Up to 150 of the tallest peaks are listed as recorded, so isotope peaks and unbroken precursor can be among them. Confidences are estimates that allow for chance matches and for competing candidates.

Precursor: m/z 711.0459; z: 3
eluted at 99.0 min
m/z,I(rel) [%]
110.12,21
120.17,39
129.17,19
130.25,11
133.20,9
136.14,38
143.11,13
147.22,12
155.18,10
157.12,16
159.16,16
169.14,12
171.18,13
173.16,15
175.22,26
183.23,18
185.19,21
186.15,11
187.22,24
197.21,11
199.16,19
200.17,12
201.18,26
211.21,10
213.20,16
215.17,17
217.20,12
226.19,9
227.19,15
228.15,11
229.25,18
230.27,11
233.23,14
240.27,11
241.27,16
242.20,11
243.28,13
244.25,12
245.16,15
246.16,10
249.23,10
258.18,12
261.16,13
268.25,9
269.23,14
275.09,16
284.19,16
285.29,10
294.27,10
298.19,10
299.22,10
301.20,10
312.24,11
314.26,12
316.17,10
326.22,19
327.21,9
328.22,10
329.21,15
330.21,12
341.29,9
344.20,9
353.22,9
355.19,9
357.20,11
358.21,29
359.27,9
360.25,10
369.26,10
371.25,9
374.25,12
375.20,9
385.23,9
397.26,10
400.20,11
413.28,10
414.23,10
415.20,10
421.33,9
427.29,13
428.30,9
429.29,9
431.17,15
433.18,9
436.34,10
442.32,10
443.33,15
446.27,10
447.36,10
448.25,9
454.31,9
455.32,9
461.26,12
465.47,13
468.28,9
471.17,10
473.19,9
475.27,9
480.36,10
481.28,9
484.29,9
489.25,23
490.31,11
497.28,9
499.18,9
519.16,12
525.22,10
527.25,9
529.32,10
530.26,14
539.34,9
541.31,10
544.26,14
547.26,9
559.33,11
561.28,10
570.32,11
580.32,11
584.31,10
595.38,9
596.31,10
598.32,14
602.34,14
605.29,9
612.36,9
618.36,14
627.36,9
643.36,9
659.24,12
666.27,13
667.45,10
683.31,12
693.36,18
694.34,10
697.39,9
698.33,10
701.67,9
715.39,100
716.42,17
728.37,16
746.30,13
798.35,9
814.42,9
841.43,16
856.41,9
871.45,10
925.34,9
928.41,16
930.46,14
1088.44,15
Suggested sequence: [+26.0157]-ELGYLGSLAIC[+57.0215]NVPGSSLVR [85%]
Calculated mass: 2130.1143 Da; Cleavages seen: 10 of 19; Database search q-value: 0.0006; Neutral mass: 2130.116 Da; Order not fixed by the main ion series: E1-L2, L5-S7, L8-A9, I10-N12, S16-V19
Matched peaks: 715.39 (y7); 136.14 (immonium Y); 175.22 (y1); 489.25 (b4); 326.22 (b3); 693.36 (y13++); 716.42 (y7 isotope); 841.43 (b8-H2O); 602.34 (b5 or b11++); 930.46 (b9); 269.23 (b2); 618.36 (y6); 746.30 (b7); 561.28 (y5); 584.31 (b5-H2O); 298.19 (a3); 814.42 (y8)

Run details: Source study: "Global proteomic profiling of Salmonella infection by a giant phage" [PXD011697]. Species sampled: Salmonella phage SPN3US. Recorded for this sample: material: cells; medium: M9CA medium with glucose. Protein digestion was performed with trypsin. Instrument = Orbitrap Fusion Lumos. Fragment tolerance: 0.5 m/z.